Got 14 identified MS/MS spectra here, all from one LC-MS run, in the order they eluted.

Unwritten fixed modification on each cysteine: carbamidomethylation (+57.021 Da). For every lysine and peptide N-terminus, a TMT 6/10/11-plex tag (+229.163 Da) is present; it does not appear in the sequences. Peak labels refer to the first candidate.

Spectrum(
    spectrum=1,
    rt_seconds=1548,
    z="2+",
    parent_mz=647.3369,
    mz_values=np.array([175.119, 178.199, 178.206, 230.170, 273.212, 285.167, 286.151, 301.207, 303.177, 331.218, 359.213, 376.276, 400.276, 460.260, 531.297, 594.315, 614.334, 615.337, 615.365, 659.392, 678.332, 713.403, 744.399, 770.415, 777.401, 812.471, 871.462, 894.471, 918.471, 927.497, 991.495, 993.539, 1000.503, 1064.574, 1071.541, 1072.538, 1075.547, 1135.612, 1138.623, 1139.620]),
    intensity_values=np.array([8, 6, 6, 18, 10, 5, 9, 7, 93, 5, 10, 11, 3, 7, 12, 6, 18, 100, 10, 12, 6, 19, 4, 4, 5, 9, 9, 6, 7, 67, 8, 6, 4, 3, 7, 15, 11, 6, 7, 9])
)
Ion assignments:
175.119	y1
303.177	y2
359.213	b1
460.260	b2
531.297	b3
678.332	b4
777.401	b5
991.495	b7
285.167	y2-H2O
286.151	y2-NH3
770.415	y7-CH4SO
871.462	y8-CH4SO
614.334	b4-CH4SO
713.403	b5-CH4SO
812.471	b6-CH4SO
927.497	b7-CH4SO
331.218	a1
615.337	p-CH4SO^2
230.170	cleaved tag
Proposed peptide: ETAM[Oxidation]VVDQR
P(correct): 0.99
Matched intensity: 72%
From protein: D-glutamate cyclase, mitochondrial (Dglucy, Q8BH86)
Organism: Mus musculus
Order taken from the database: V6-D7

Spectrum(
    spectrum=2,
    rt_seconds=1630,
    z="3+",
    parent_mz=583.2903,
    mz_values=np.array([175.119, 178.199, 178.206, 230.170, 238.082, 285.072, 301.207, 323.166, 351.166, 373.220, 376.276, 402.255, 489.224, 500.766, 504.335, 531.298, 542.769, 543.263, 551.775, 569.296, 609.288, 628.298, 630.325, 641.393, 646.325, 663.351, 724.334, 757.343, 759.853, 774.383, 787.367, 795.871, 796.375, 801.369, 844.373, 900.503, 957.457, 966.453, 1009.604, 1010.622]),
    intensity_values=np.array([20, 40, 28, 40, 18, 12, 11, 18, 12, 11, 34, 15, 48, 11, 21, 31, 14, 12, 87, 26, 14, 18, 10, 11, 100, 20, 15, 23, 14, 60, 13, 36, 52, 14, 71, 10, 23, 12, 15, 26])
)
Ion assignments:
175.119	y1
489.224	y4
323.166	y5^2
551.775	y9^2
609.288	y10^2
724.334	y12^2
301.207	b1
402.255	b2
531.298	b3
646.325	b4
774.383	b5
630.325	b9^2
628.298	y5-NH3
844.373	y7-NH3
542.769	y9-H2O^2
543.263	y9-NH3^2
230.170	cleaved tag
Proposed peptide: ATEDQLSERPCGR
P(correct): 0.99
Matched intensity: 55%
From protein: Rho guanine nucleotide exchange factor 6 (Arhgef6, Q8K4I3)
Organism: Mus musculus
Order taken from the database: L6-E8, P10-G12

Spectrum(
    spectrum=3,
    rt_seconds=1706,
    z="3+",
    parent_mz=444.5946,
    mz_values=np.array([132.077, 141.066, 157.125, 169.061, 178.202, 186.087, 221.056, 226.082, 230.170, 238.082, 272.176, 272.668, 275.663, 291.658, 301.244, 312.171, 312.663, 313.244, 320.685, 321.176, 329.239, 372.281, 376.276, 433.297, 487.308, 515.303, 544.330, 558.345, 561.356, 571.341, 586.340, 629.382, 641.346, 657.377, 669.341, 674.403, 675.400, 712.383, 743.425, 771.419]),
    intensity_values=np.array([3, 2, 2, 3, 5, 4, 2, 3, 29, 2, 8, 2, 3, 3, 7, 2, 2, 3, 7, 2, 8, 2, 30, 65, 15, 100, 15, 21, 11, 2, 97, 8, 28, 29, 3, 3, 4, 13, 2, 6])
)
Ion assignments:
376.276	y1
433.297	y2
561.356	y3
675.400	y4
329.239	b1
515.303	b3
586.340	b4
657.377	b5
771.419	b6
544.330	y3-NH3
272.668	y3-NH3^2
301.244	a1
487.308	a3
558.345	a4
629.382	a5
743.425	a6
186.087	int. AN
230.170	cleaved tag
Proposed peptide: VDAAANQGK
P(correct): 0.99
Matched intensity: 81%
From protein: Ribosome-binding protein 1 (Rrbp1, Q99PL5)
Organism: Mus musculus
Order taken from the database: D2-A3

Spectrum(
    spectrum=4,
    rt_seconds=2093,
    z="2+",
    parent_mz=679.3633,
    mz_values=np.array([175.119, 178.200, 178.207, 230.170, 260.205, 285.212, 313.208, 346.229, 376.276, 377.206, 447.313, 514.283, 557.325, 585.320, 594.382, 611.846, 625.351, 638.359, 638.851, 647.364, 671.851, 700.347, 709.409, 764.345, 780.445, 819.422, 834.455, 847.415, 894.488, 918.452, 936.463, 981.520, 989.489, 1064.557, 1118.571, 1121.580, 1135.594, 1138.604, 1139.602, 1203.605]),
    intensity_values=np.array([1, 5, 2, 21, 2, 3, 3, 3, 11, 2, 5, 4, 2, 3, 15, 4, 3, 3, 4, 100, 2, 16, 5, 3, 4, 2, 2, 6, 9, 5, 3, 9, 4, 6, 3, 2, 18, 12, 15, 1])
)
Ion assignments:
376.276	y1
447.313	y2
594.382	y3
709.409	y4
780.445	y5
894.488	y6
981.520	y7
377.206	b1
764.345	b5
514.283	b3-CH4SO
585.320	b4-CH4SO
700.347	b5-CH4SO
847.415	b6-CH4SO
918.452	b7-CH4SO
647.364	p-CH4SO^2
230.170	cleaved tag
Proposed peptide: M[Oxidation]SNADFAK
P(correct): 0.99
Matched intensity: 67%
From protein: Spliceosome associated factor 3, U4/U6 recycling protein (Sart3, Q9JLI8)
Organism: Mus musculus
Order taken from the database: none

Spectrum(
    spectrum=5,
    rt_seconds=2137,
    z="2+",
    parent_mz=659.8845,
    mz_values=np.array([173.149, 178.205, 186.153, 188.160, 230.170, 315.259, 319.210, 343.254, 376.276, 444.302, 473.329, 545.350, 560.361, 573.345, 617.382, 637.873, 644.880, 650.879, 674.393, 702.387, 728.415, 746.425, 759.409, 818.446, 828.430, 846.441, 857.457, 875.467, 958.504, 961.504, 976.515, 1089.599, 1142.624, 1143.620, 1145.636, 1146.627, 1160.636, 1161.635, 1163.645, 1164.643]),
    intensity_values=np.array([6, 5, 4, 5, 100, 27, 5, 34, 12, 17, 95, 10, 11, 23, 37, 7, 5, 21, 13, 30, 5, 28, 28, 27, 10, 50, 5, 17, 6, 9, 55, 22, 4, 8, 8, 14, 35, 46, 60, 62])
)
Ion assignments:
376.276	y1
473.329	y2
560.361	y3
617.382	y4
746.425	y5
875.467	y6
976.515	y7
343.254	b1
444.302	b2
573.345	b3
702.387	b4
759.409	b5
846.441	b6
728.415	y5-H2O
857.457	y6-H2O
958.504	y7-H2O
828.430	b6-H2O
315.259	a1
545.350	a3
674.393	a4
818.446	a6
650.879	p-H2O^2
230.170	cleaved tag
Proposed peptide: LTEEGSPK
P(correct): 0.99
Matched intensity: 68%
From protein: Protein sel-1 homolog 1 (Sel1l, Q9Z2G6)
Organism: Mus musculus
Order taken from the database: none

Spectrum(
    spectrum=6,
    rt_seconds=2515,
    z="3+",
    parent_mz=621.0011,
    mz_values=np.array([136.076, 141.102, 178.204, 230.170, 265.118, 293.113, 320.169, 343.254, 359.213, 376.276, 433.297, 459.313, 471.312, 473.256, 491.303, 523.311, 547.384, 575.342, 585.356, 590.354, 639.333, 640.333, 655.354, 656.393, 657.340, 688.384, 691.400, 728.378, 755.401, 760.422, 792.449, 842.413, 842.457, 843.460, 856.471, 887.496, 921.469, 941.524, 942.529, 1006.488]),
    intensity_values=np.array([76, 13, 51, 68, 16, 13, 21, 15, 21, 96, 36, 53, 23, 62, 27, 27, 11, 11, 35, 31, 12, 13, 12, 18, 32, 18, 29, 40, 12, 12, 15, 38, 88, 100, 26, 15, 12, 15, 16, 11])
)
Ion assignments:
376.276	y1
491.303	y2
343.254	b1
471.312	b2
585.356	b3
656.393	b4
842.457	b6
941.524	b7
688.384	y4-CH4SO
856.471	y6-CH4SO
230.170	cleaved tag
942.529	b7+i
Proposed peptide: LQNAADVPANM[Oxidation]DK
P(correct): 0.99
Matched intensity: 36%
From protein: Cytosolic purine 5'-nucleotidase (Nt5c2, Q3V1L4)
Organism: Mus musculus
Order taken from the database: A5-D6, P8-M11

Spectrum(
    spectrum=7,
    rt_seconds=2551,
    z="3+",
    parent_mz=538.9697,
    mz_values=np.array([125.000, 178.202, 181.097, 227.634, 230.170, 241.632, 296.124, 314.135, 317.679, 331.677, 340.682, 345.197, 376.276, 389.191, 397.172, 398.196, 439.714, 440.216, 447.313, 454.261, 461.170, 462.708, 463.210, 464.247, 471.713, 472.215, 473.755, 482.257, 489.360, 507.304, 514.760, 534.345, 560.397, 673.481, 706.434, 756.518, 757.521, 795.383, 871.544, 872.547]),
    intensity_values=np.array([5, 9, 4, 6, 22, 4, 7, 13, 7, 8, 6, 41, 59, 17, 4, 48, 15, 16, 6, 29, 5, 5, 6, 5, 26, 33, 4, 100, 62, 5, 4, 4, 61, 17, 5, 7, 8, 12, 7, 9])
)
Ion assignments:
376.276	y1
489.360	y2
560.397	y3
673.481	y4
345.197	b1
482.257	b2
241.632	b2^2
340.682	b4^2
795.383	b5
398.196	b5^2
471.713	b6^2
756.518	y5-CH4SO
871.544	y6-CH4SO
464.247	b2-H2O
331.677	b4-H2O^2
389.191	b5-H2O^2
462.708	b6-H2O^2
454.261	a2
296.124	int. PTD-H2O
314.135	int. PTD
461.170	int. PTDM[Oxidation]
230.170	cleaved tag
463.210	b6-H2O^2+i
Proposed peptide: DHPTDM[Oxidation]LALK
P(correct): 0.99
Matched intensity: 80%
From protein: Tetratricopeptide repeat protein 38 (Ttc38, A3KMP2)
Organism: Mus musculus
Order taken from the database: P3-T4

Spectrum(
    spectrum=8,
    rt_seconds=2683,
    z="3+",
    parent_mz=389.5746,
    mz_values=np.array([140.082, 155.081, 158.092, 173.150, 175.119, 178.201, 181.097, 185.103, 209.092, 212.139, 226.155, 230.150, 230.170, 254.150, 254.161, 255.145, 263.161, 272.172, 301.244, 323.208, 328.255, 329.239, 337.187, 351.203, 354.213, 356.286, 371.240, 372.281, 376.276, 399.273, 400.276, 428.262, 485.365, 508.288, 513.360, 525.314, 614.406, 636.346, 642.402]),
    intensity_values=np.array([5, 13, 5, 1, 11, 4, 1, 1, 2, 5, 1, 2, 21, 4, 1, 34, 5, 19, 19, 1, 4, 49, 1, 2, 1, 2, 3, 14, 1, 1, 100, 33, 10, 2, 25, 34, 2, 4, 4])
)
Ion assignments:
175.119	y1
272.172	y2
371.240	y3
428.262	y4
525.314	y5
263.161	y5^2
329.239	b1
400.276	b2
513.360	b3
642.402	b4
158.092	y1-NH3
254.161	y2-H2O
255.145	y2-NH3
354.213	y3-NH3
508.288	y5-NH3
636.346	y6-H2O
301.244	a1
372.281	a2
485.365	a3
614.406	a4
155.081	int. PG
254.150	int. PGV
351.203	int. PGVP
230.170	cleaved tag
Proposed peptide: VAIEPGVPR
P(correct): 0.99
Matched intensity: 92%
From protein: Sorbitol dehydrogenase (Sord, Q64442)
Organism: Mus musculus
Order taken from the database: none

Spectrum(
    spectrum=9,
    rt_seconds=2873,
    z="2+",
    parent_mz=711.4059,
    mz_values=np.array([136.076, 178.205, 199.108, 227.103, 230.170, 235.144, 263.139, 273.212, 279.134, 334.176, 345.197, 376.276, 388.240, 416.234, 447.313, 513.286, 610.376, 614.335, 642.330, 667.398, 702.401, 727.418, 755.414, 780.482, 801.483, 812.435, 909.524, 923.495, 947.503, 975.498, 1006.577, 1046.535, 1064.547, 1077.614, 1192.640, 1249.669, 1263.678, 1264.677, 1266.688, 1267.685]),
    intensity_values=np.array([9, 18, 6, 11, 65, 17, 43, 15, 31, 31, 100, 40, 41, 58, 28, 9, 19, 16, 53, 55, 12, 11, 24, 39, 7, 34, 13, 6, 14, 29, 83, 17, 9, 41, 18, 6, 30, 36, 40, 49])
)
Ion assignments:
376.276	y1
447.313	y2
610.376	y3
667.398	y4
780.482	y5
909.524	y6
1006.577	y7
1077.614	y8
345.197	b1
416.234	b2
513.286	b3
642.330	b4
755.414	b5
812.435	b6
975.498	b7
1046.535	b8
388.240	a2
614.335	a4
727.418	a5
947.503	a7
702.401	p-H2O^2
199.108	int. PE-CO
227.103	int. PE
334.176	int. LGY
136.076	immonium Y
230.170	cleaved tag
Proposed peptide: DAPELGYAK
P(correct): 0.99
Matched intensity: 73%
From protein: Nuclear protein localization protein 4 homolog (Nploc4, P60670)
Organism: Mus musculus
Order taken from the database: none

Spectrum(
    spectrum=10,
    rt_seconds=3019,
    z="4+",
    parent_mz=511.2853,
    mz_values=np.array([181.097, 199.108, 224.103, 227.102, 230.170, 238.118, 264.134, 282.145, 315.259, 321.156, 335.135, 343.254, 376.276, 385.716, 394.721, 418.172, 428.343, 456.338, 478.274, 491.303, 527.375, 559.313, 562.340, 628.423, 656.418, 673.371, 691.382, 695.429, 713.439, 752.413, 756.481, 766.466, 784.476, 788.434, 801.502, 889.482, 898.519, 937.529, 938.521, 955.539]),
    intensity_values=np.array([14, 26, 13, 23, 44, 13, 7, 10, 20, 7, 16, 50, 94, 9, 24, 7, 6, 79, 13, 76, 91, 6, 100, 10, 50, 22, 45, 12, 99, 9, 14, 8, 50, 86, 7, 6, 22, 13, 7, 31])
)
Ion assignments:
376.276	y1
491.303	y2
562.340	y3
691.382	y4
788.434	y5
394.721	y5^2
889.482	y6
343.254	b1
456.338	b2
527.375	b3
656.418	b4
713.439	b5
784.476	b6
898.519	b7
955.539	b8
673.371	y4-H2O
385.716	y5-H2O^2
695.429	b5-H2O
766.466	b6-H2O
937.529	b8-H2O
938.521	b8-NH3
315.259	a1
428.343	a2
628.423	a4
756.481	a6
181.097	int. PT-H2O
199.108	int. PT
227.102	int. PE
230.170	cleaved tag
Proposed peptide: IIAEGANGPTTPEADK
P(correct): 0.99
Matched intensity: 91%
From protein: Glutamate dehydrogenase 1, mitochondrial (Glud1, P26443)
Organism: Mus musculus
Order taken from the database: P9-T10

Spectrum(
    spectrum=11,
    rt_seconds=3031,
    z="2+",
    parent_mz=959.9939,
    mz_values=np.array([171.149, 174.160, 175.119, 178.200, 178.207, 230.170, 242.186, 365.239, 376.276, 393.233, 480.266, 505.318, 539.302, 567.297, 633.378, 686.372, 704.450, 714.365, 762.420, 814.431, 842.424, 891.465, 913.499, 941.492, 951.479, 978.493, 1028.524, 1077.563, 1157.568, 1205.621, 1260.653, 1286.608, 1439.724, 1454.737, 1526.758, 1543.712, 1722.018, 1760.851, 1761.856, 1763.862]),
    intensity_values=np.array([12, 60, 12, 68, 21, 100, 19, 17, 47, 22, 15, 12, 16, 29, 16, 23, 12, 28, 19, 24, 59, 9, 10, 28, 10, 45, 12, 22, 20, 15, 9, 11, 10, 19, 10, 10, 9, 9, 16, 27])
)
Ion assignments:
376.276	y1
505.318	y2
633.378	y3
762.420	y4
891.465	y5
978.493	y6
1077.563	y7
1205.621	y8
1439.724	y10
1526.758	y11
393.233	b1
480.266	b2
567.297	b3
714.365	b4
842.424	b5
941.492	b6
1028.524	b7
1157.568	b8
1286.608	b9
1543.712	b11
365.239	a1
539.302	a3
686.372	a4
814.431	a5
913.499	a6
951.479	p-NH3^2
230.170	cleaved tag
Proposed peptide: YSSFQVSEEQEK
P(correct): 0.99
Matched intensity: 68%
Order taken from the database: none

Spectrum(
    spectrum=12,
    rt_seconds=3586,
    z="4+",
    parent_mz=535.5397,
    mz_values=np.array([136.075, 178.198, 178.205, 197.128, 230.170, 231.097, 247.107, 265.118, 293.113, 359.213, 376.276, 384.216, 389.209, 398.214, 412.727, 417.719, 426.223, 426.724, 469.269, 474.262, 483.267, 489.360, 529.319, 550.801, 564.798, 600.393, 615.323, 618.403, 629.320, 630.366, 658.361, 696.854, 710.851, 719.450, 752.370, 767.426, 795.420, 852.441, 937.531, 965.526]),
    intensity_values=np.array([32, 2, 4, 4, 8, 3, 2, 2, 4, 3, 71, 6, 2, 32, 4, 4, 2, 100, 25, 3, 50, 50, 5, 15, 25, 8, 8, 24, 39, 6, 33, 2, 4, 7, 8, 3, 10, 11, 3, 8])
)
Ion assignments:
376.276	y1
489.360	y2
618.403	y3
719.450	y4
359.213	b1
529.319	b3
658.361	b4
795.420	b5
398.214	b5^2
852.441	b6
426.724	b6^2
965.526	b7
483.267	b7^2
564.798	b8^2
629.320	b9^2
710.851	b10^2
600.393	y3-H2O
389.209	b5-H2O^2
417.719	b6-H2O^2
474.262	b7-H2O^2
752.370	b11-H2O^2
630.366	a4
767.426	a5
937.531	a7
231.097	int. TE
247.107	int. YT-H2O
265.118	int. YT
293.113	int. YE
136.075	immonium Y
230.170	cleaved tag
Proposed peptide: ELGEHGLYEYTELK
P(correct): 0.99
Matched intensity: 88%
Order taken from the database: L2-G3

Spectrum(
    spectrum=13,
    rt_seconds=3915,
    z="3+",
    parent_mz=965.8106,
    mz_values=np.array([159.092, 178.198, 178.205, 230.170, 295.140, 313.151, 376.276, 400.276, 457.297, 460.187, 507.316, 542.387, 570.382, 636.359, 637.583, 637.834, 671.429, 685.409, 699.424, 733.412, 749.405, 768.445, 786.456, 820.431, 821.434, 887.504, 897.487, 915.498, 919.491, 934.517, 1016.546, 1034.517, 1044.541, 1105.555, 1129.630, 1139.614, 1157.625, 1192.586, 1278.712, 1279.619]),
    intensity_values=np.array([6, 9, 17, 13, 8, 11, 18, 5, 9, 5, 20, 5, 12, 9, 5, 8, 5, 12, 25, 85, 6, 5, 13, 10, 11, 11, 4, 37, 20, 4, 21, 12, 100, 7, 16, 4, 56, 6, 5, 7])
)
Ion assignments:
376.276	y1
507.316	y2
636.359	y3
733.412	y4
919.491	y5
1034.517	y6
1105.555	y7
1192.586	y8
1279.619	y9
400.276	b2
457.297	b3
570.382	b4
699.424	b5
786.456	b6
915.498	b7
1044.541	b8
1157.625	b9
768.445	b6-H2O
897.487	b7-H2O
1139.614	b9-H2O
542.387	a4
671.429	a5
887.504	a7
1016.546	a8
1129.630	a9
295.140	int. PSQ-H2O
313.151	int. PSQ
460.187	int. PSQM[Oxidation]
159.092	immonium W
230.170	cleaved tag
Proposed peptide: GLGLESEELPSQM[Oxidation]SSADWPEMK
P(correct): 0.99
Matched intensity: 86%
From protein: Alpha-methylacyl-CoA racemase (Amacr, O09174)
Organism: Mus musculus
Order taken from the database: G1-L2, P10-M13

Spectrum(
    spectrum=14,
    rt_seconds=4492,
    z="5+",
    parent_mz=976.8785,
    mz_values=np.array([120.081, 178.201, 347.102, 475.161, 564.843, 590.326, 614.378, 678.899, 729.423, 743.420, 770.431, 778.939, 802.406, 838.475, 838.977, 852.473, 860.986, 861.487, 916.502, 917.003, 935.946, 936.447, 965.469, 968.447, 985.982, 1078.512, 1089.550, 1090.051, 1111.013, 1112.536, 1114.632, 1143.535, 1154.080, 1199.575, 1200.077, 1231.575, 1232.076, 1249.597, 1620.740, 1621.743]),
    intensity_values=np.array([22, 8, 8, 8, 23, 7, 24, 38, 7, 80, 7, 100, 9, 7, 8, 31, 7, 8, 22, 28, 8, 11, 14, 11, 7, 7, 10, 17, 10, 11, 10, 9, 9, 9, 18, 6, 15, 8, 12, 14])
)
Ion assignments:
590.326	y5
1231.575	y21^2
564.843	b6^2
614.378	b7^2
678.899	b8^2
743.420	b9^2
778.939	b10^2
852.473	b11^2
916.502	b12^2
1089.550	b15^2
802.406	y7-CH4SO
965.469	y8-CH4SO
1112.536	y9-CH4SO
1249.597	y10-CH4SO
1620.740	y14-CH4SO
1199.575	y21-CH4SO^2
770.431	b10-NH3^2
347.102	int. CAD
475.161	int. QCAD
120.081	immonium F
917.003	b12^2+i
1090.051	b15^2+i
1200.077	y21-CH4SO^2+i
1232.076	y21^2+i
1621.743	y14-CH4SO+i
Proposed peptide: KLEQGNVEEAFQCADQILEGEVHLGGQEHFYM[Oxidation]ETQSVR
P(correct): 0.90
Matched intensity: 81%
From protein: Aldehyde oxidase 3 (Aox3, G3X982)
Organism: Mus musculus
Order taken from the database: K1-N6, C13-D15, Q16-I17, L18-E33, T34-R38

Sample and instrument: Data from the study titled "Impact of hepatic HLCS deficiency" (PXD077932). Taxonomy: Mus musculus. The sample: run type: fraction series; material: liver; genotype: Hlcs floxed; time: 24 h fasted; tmt mix: eGFP-injected control and iCre-injected Hlcs liver knockout; fraction: 14. The protease here was trypsin. Mass spectrometer Orbitrap Fusion Lumos, fragmentation HCD.